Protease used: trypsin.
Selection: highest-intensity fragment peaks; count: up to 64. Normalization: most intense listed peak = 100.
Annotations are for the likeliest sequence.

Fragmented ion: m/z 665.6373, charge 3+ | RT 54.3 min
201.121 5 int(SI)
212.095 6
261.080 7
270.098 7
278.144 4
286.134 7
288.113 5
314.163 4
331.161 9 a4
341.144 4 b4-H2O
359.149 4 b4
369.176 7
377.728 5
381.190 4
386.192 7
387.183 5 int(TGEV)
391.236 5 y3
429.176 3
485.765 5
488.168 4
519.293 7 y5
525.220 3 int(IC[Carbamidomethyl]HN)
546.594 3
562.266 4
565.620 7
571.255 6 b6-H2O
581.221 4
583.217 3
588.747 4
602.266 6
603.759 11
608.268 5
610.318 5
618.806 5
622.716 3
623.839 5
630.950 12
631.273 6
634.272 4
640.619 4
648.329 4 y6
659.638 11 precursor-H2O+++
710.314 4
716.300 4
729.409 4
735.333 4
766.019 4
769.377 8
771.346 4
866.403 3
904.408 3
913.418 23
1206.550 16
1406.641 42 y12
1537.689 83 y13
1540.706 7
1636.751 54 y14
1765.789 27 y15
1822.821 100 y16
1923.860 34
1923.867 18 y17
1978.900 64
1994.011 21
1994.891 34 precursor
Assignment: ATGEVMSIC[Carbamidomethyl]HNFEGALMK 0.99
Modifications: carbamidomethylation on C9 | Chemical formula: C84H135N23O27S3 | Calculated monoisotopic mass: 1993.9060 Da | Precursor mass error: -8.0 ppm | Intensity explained: 53% | Neutral mass: 1993.890 Da | Stretches of unproven order: S7-F12, G14-A15, L16-K18